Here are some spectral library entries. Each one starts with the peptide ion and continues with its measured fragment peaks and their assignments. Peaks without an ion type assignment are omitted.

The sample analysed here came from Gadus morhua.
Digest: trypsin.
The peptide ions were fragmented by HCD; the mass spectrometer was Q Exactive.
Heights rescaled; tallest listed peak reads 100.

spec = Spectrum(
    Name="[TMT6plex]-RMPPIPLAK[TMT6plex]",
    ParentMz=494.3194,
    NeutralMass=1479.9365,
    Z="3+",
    mass=[183.15,193.64,211.14,230.17,250.65,259.16,307.69,329.23,356.21,376.28,386.27,412.75,447.31,461.28,489.32,500.28,517.31,517.82,560.40,657.45,711.42,796.51,807.47,824.50],
    abundance=[28,7,11,65,9,6,25,10,100,54,17,19,84,12,5,37,6,6,50,98,5,45,6,19],
    label=["internal PI-CO","b1^2+","internal PI","whole tag","b2-NH3^2+","b2^2+","b3^2+","y4^2+","b4^2+","y1","b1","b5^2+","y2","b6^2+","a2","b2-NH3","b2","b7^2+","y3","y4","b4","a5","b5-NH3","b5"]
)
How sure: very strong

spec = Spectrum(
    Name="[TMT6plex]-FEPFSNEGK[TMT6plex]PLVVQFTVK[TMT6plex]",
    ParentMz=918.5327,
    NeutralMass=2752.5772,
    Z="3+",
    mass=[120.08,211.14,230.17,310.21,349.24,376.28,377.24,475.34,478.29,506.28,576.39,723.46,747.90,750.40,834.49,837.43,837.54,851.52,852.97,902.51,912.86,950.59,951.48,952.04,952.54,1016.07,1049.66,1080.52,1124.66,1125.16,1137.54,1162.74,1259.79,1494.80],
    abundance=[7,9,100,6,14,53,28,19,25,72,27,31,57,7,8,5,10,26,27,26,11,36,6,12,18,13,16,11,18,30,6,5,45,7],
    label=["immonium F","internal PL","whole tag","internal PLV","a1","y1","b1","y2","a2","b2","y3","y4","b9^2+","b4","y5-NH3","b5","y11^2+","y5","b11^2+","b12^2+","parent-NH3^3+","y6","b6","b13^2+","b13^2+ isotope","b14^2+","y7","b7","y16^2+","y16^2+ isotope","b8","y8","y9","b9"]
)
How sure: very strong

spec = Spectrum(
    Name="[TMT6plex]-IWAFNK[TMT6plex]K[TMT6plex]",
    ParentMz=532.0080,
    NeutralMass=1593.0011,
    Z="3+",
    mass=[120.08,159.09,230.17,315.26,343.25,376.28,424.29,497.83,529.33,600.37,609.87,626.38,747.44,847.57,861.48,994.64,1065.68],
    abundance=[18,11,100,20,31,27,3,8,11,8,3,28,4,2,3,5,4],
    label=["immonium F","immonium W","whole tag","a1","b1","y1","y3^2+","y4^2+","b2","b3","b6^2+","y6^2+","b4","y3","b5","y4","y5"]
)
How sure: very strong